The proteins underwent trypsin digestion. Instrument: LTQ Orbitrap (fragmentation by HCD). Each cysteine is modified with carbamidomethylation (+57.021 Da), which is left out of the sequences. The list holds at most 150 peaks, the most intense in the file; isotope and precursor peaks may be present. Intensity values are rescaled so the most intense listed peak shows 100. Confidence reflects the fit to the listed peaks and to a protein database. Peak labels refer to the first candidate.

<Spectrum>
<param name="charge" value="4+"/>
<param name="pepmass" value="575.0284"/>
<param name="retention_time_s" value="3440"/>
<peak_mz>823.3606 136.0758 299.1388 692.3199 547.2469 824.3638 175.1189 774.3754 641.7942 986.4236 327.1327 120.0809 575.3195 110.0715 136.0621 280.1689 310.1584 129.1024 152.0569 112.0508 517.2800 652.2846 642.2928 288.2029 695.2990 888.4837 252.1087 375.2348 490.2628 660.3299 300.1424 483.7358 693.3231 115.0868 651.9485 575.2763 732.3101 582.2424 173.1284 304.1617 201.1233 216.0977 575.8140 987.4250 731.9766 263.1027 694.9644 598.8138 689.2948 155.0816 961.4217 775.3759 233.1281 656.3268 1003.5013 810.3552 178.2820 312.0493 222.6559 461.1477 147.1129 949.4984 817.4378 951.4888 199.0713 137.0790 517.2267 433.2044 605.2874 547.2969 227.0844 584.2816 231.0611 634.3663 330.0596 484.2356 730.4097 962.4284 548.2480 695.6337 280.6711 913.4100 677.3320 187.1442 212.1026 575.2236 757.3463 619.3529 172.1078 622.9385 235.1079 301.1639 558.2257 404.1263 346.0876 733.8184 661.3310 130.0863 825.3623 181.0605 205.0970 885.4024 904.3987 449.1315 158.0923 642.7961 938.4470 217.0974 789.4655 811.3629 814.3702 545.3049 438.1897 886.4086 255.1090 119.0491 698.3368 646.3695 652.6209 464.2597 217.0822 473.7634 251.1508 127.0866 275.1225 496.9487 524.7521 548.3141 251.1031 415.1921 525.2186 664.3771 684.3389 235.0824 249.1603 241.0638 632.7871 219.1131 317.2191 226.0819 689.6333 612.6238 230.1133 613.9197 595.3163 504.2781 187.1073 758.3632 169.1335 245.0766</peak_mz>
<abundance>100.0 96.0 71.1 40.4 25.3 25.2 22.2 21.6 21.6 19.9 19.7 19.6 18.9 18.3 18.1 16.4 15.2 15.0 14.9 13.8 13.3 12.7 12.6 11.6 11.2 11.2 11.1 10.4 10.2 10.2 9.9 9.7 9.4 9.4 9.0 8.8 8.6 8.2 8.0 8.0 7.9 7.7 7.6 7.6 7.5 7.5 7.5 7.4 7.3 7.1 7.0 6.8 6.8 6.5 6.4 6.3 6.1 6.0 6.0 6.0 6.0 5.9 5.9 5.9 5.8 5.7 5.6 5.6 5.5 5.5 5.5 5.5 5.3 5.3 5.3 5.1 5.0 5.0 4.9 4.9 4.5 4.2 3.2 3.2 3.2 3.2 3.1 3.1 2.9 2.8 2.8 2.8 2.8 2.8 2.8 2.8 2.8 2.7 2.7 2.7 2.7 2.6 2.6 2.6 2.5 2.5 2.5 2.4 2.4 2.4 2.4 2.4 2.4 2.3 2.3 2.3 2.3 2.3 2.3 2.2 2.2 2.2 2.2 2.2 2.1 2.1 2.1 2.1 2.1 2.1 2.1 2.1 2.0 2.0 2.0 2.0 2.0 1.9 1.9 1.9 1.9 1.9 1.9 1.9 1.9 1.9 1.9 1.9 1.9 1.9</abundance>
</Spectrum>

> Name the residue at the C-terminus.
Arginine (R).

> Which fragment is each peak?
[(110.0715, "immonium H"), (158.0923, "y1-NH3+"), (175.1189, "y1+"), (235.0824, "b2-NH3+"), (252.1087, "b2+"), (304.1617, "y2+"), (415.1921, "y3-H2O+"), (433.2044, "y3+"), (438.1897, "b3+"), (524.7521, "b9-H2O++"), (525.2186, "b4+"), (547.2469, "y4+"), (548.2480, "y4+ iso1"), (582.2424, "b5+"), (584.2816, "b10++"), (632.7871, "b11-H2O++"), (641.7942, "b11++"), (642.2928, "b11++ iso1"), (642.7961, "b11++ iso2"), (660.3299, "y5+"), (661.3310, "y5+ iso1"), (698.3368, "b12++"), (757.3463, "y6-NH3+"), (774.3754, "y6+"), (775.3759, "y6+ iso1"), (810.3552, "b7+"), (811.3629, "b7+ iso1"), (885.4024, "y7-NH3+"), (886.4086, "y7-NH3+ iso1"), (938.4470, "b8+")]

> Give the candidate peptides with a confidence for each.
1. HNWSGLDKQTDIQNLNEER (99%)

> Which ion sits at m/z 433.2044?
The identity of the m/z 433.2044 peak is y3+: the last 3 residues (EER), charge 1+.